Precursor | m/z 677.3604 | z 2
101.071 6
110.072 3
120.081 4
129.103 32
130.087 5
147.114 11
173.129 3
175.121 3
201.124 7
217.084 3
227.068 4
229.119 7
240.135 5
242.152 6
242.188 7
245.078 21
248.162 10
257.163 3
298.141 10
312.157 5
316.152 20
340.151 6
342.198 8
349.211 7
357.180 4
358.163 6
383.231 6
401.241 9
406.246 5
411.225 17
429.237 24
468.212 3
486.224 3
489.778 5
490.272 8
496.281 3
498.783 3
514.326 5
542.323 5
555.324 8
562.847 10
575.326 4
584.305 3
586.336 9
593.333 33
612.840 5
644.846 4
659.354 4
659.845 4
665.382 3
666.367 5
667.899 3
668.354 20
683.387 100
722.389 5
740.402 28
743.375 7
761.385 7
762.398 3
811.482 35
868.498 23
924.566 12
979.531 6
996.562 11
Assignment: EDIQKFPFTTK (almost certain, 99%)
Mods: none
Formula: C63H96N14O19
Theoretical neutral mass: 1352.6976 Da
Error: +6.4 ppm
Intensity explained: 46%
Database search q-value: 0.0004
Order taken from the database: none
Peak labels: 101.071 imm(Q), 120.081 imm(F), 129.103 y1-H2O, 130.087 y1-NH3, 147.114 y1, 217.084 a2, 227.068 b2-H2O, 245.078 b2, 248.162 y2, 340.151 b3-H2O, 349.211 y3, 357.180 int(DIQ), 358.163 b3, 468.212 b4-H2O, 486.224 b4, 489.778 y8-H2O²⁺, 490.272 y8-NH3²⁺, 496.281 y4, 498.783 y8²⁺, 555.324 y9²⁺, 575.326 y5-H2O, 593.333 y5, 612.840 y10²⁺, 668.354 precursor-H2O²⁺, 722.389 y6-H2O, 740.402 y6, 743.375 b6-H2O, 761.385 b6, 868.498 y7, 979.531 y8-NH3, 996.562 y8

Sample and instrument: Taxonomy: Desulfofundulus sp. TPOSR. Sample details: strain: TPOSR (DSM 110707); genome: GCF_011393055.1; material: cells; time: mid-exponential phase. The proteins were cleaved with trypsin. Tandem mass spectra were obtained on Orbitrap Exploris 480 by means of HCD fragmentation.